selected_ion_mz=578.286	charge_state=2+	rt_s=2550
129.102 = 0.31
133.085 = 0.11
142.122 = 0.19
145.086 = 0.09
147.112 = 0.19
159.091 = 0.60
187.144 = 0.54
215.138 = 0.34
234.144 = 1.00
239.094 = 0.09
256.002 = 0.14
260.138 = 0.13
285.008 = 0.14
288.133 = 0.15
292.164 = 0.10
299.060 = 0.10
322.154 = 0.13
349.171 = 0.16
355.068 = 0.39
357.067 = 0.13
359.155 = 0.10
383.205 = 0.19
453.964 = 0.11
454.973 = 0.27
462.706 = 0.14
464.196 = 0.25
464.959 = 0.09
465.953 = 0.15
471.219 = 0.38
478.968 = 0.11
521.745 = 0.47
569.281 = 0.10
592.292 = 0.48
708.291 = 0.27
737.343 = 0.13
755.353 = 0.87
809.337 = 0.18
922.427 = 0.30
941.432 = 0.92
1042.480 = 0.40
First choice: ITWYKDDSK
Match probability: 99%
Chemical formula: C53H78N12O17 | Intensity explained: 74% | Bonds covered: 8 of 8 | Source protein: Interleukin-1 receptor type 1 (IL1R1, P14778) | Position in protein: 55-63 | Stretches of unproven order: none
Interpreted peaks: 147.112 (y1) | 234.144 (y2) | 349.171 (y3) | 464.196 (y4) | 592.292 (y5) | 755.353 (y6) | 941.432 (y7) | 471.219 (y7^2) | 1042.480 (y8) | 521.745 (y8^2) | 215.138 (b2) | 922.427 (b7) | 129.102 (y1-H2O) | 288.133 (y5-NH3^2) | 737.343 (y6-H2O) | 462.706 (y7-NH3^2) | 383.205 (b3-H2O) | 187.144 (a2) | 569.281 (precursor-H2O^2) | 292.164 (internal YK) | 359.155 (internal KDD) | 159.091 (immonium W)

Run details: The biological source of the sample is Homo sapiens. The peptide ions were fragmented by HCD.